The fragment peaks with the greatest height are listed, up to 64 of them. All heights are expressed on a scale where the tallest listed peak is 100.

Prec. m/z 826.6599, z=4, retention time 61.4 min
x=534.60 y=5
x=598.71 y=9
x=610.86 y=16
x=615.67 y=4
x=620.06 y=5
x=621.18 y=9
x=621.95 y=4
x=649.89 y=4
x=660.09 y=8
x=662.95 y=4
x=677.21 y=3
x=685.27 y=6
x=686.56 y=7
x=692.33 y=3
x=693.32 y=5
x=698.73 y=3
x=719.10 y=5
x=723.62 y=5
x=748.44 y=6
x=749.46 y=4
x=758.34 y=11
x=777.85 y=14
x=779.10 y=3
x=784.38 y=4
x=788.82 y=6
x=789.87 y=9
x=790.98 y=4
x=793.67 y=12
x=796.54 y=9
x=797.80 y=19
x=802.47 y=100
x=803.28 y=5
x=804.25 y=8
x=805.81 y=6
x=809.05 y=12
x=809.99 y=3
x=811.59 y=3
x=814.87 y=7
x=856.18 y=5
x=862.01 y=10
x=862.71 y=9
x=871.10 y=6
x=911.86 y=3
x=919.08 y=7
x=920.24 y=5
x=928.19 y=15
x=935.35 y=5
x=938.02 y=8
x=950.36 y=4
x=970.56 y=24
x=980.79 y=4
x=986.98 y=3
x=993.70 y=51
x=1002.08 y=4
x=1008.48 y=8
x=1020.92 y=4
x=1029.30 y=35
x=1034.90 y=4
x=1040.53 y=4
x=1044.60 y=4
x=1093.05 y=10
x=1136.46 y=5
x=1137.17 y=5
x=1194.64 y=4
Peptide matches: {"NS(ph)NPIIAELSQAMNSGTVLSKPS(ph)PPLPPKR": "75%", "NSNPIIAELS(ph)QAMNSGTVLSKPS(ph)PPLPPKR": "15%", "NSNPIIAELSQAMNS(ph)GTVLSKPS(ph)PPLPPKR": "5%"}
Protein match: Phosphatase and actin regulator 4 (Phactr4, Q501J7) | Position in protein: 263-292 | Species: Mus musculus
Assigned peaks, assuming the first: 598.71 y10 2+ | 621.18 b6-H3PO4 | 719.10 b6 | 802.47 precursor-H3PO4 4+ | 804.25 y7 | 928.19 y17 2+ | 993.70 y18 2+ | 1029.30 y19 2+ | 1093.05 y20 2+ | 1136.46 y21 2+

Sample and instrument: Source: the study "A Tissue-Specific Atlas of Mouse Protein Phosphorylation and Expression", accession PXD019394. The sample was prepared from Mus musculus. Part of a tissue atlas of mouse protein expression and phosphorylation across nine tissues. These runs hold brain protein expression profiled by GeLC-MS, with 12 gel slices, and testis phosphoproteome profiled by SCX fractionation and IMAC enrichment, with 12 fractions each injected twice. Experimental condition: run type: fraction series; material: testis; extract: phosphopeptides, SCX-IMAC enrichment; fraction: 7. The protease used was trypsin. MS2 spectra: CID, acquired on LTQ Orbitrap. Expect fragment mass errors of up to 0.5 m/z.